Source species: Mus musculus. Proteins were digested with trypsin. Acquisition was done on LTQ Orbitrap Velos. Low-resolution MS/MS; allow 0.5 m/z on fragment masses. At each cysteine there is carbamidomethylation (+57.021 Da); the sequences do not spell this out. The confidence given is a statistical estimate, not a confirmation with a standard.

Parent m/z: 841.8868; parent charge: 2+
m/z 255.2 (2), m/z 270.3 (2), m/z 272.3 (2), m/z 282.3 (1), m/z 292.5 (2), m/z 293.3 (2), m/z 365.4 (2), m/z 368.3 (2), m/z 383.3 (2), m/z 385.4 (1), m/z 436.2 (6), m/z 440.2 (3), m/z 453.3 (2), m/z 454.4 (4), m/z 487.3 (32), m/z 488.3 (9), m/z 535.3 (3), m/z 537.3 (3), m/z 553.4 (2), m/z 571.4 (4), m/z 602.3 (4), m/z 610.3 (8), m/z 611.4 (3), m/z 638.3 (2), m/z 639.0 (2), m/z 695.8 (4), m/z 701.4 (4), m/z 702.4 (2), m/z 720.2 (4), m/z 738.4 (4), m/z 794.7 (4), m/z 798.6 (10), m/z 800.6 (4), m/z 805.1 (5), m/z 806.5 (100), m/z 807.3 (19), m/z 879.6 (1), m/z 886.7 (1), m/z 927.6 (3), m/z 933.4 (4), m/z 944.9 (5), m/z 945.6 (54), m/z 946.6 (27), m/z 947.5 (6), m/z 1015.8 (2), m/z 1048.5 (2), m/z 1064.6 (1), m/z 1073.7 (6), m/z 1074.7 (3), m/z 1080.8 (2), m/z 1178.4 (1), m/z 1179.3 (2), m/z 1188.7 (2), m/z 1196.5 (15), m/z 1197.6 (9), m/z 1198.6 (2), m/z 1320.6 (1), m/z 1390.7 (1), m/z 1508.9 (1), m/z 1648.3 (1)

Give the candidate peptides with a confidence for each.
YEDSDKPFVDGPASR (prob. 99%)

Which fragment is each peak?
m/z 487.3: y5
m/z 602.3: y6
m/z 701.4: y7
m/z 945.6: y9
m/z 1073.7: y10
m/z 537.3: y10++
m/z 1188.7: y11
m/z 695.8: y13++
m/z 610.3: b5
m/z 738.4: b6
m/z 1196.5: b10
m/z 927.6: y9-H2O
m/z 720.2: b6-H2O
m/z 488.3: y5 isotope
m/z 611.4: b5 isotope
m/z 946.6: y9 isotope
m/z 1074.7: y10 isotope
m/z 1197.6: b10 isotope

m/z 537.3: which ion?
That's y10++ at m/z 537.3, in other words the last 10 residues (KPFVDGPASR), charge 2+.

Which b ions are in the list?
b5, b6 and b10.

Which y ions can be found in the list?
y5, y6, y7, y9, y10, y11 and y13.